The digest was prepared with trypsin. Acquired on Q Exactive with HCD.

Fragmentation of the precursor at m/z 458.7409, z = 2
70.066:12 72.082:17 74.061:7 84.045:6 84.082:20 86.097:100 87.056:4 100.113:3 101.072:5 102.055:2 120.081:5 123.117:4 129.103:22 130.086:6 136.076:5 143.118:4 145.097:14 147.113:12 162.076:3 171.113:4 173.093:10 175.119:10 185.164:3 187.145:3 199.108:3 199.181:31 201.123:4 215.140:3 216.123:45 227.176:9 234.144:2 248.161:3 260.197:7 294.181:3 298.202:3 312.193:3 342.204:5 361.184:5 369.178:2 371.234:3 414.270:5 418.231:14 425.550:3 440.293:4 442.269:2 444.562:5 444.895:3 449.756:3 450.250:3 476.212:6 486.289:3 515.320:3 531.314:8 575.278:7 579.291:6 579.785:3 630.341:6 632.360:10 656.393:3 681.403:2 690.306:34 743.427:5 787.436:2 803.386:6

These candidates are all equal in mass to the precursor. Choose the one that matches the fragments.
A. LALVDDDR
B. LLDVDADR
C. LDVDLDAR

The answer is B, LLDVDADR. Matched b and y ions: 2 for A, 8 for B and 3 for C.

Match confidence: 99%
Fragment annotation:
immonium L/I: 86.10
y6: 690.31
a2: 199.18
immonium V: 72.08
y1: 175.12
b2: 227.18
y5: 575.28
y4: 476.21
y7: 803.39
y3: 361.18
b3: 342.20